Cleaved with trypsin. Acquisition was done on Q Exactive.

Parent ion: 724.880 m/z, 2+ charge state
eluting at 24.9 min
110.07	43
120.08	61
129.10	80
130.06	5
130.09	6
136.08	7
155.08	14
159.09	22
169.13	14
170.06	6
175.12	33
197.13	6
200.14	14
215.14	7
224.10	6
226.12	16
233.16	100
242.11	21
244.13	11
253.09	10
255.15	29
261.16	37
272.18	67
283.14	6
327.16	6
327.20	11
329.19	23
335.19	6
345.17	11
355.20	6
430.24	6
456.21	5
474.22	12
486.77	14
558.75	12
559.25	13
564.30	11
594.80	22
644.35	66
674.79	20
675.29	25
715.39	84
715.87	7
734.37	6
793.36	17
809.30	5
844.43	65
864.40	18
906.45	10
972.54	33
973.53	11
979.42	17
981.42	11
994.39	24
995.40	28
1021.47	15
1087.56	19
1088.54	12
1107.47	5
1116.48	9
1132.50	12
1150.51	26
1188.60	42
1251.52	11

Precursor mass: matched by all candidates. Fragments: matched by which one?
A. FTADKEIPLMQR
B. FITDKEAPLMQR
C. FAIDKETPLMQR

Selected: B, FITDKEAPLMQR.

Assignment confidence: secure
Matched peaks: 233.16 is a2+, 715.39 is y6+, 644.35 is y5+, 844.43 is y7+, 120.08 is imm F, 1188.60 is y10+, 261.16 is b2+, 175.12 is y1+, 594.80 is y10++, 1087.56 is y9+, 486.77 is y8++, 474.22 is int TDKE, 345.17 is int TDK, 244.13 is int DK, 715.87 is p-H2O++, 215.14 is int IT, 327.16 is int TDK-H2O, 734.37 is b6+, 197.13 is int IT-H2O